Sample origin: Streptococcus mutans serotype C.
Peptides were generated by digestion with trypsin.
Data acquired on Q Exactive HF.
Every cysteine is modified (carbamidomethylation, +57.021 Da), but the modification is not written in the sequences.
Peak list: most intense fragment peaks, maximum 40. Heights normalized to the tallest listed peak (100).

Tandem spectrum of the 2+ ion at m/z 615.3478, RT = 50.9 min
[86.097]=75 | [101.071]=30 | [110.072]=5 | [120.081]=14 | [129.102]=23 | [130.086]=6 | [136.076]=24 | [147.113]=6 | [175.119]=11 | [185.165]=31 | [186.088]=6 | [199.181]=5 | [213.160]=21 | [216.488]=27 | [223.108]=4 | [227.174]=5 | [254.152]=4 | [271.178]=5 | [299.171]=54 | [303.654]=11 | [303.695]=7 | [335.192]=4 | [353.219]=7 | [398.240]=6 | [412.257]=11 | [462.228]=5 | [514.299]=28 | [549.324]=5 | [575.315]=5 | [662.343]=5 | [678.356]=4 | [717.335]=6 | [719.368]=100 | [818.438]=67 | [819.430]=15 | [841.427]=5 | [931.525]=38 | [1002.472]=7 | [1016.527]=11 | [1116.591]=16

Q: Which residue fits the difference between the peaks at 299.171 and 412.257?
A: The separation is 113.086, consistent with leucine or isoleucine (L/I) at residue mass 113.084.

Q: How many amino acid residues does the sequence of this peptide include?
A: Residues: 12.

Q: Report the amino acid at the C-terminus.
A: Arginine (R).

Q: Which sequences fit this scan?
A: IGQLVGSLASER
P(correct): 0.99

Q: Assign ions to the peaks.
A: 719.368 (y7), 86.097 (immonium L/I), 818.438 (y8), 299.171 (b3), 931.525 (y9), 185.165 (int LV-CO), 101.071 (immonium Q), 213.160 (int LV), 1116.591 (y11), 412.257 (b4), 175.119 (y1), 398.240 (int GQLV), 186.088 (int GQ), 462.228 (y4), 662.343 (y6), 575.315 (y5), 271.178 (a3)

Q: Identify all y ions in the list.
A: y1, y4, y5, y6, y7, y8, y9 and y11.

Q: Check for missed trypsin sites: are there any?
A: Zero.

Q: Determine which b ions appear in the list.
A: b3 and b4.

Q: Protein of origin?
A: UPF0210 protein SMU_73 (SMU_73, Q8DWH7), residues 248 to 259.